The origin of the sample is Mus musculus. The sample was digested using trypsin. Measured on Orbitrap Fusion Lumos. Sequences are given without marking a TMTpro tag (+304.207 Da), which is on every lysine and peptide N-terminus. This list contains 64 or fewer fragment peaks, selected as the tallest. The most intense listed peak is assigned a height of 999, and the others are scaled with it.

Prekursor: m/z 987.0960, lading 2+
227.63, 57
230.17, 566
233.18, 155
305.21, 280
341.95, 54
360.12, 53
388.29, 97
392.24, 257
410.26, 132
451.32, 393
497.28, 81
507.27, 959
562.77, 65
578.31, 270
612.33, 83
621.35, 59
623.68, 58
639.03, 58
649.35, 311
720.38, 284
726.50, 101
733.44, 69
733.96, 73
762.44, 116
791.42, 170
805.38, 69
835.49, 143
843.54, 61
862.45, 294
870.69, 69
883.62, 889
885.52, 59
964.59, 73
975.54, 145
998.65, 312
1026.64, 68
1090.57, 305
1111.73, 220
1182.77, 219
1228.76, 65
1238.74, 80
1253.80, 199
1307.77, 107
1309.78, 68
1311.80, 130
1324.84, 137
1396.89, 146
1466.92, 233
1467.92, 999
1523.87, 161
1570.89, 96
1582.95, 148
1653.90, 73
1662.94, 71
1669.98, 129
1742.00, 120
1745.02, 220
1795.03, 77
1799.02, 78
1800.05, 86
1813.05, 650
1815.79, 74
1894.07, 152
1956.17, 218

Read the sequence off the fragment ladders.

The precursor sits at m/z 987.0960 with charge 2+, so the neutral mass is 1972.177 Da.

y ladder as read from the C-terminus, with water plus a proton (19.018) as the base:
y1 451.32: +432.30 = K(+304.21)
y2 883.62: +432.30 = K(+304.21)
y3 998.65: +115.03 = D
y4 1111.73: +113.08 = L/I
y5 1182.77: +71.04 = A
y6 1253.80: +71.03 = A
y7 1324.84: +71.04 = A
y9 1466.92: +142.08 = a mass that would fit A + A
The whole peptide (MH+) lies 506.26 above the last y ion, matching a gap consistent with D + S, after taking off the terminal +304.21

Starting from a proton (1.007), the b series reads from the N-terminus:
b1 392.24: +391.23 = S with the terminal +304.21
b2 507.27: +115.03 = a mass that would fit D
b3 578.31: +71.04 = A
b4 649.35: +71.04 = A
b5 720.38: +71.03 = A
b6 791.42: +71.04 = A
b7 862.45: +71.03 = A
b8 975.54: +113.09 = L/I
b9 1090.57: +115.03 = D
Step from the final b ion to the whole peptide (MH+ - H2O): 864.60 = a mass that would fit K(+304.21) + K(+304.21)

Combined: S[gap 115.03]AAAAALDKK. These steps give only the mass of each gap. Any L could be I.

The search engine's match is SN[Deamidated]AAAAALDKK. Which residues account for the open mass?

The gap of 115.03 is N[Deamidated], calculated 115.027.
Its calculated mass is 1972.177 Da, and the precursor gives 1972.177.

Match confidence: very strong
Fragment matches: intact tag = 305.21; b1 = 392.24; y1 = 451.32; b2 = 507.27; b3 = 578.31; a4 = 621.35; b4 = 649.35; b5 = 720.38; y9(2+) = 733.96; b6 = 791.42; b7 = 862.45; y2 = 883.62; b8 = 975.54; y3 = 998.65; b9 = 1090.57; y4 = 1111.73; y5 = 1182.77; y6 = 1253.80; y7 = 1324.84; y9 = 1466.92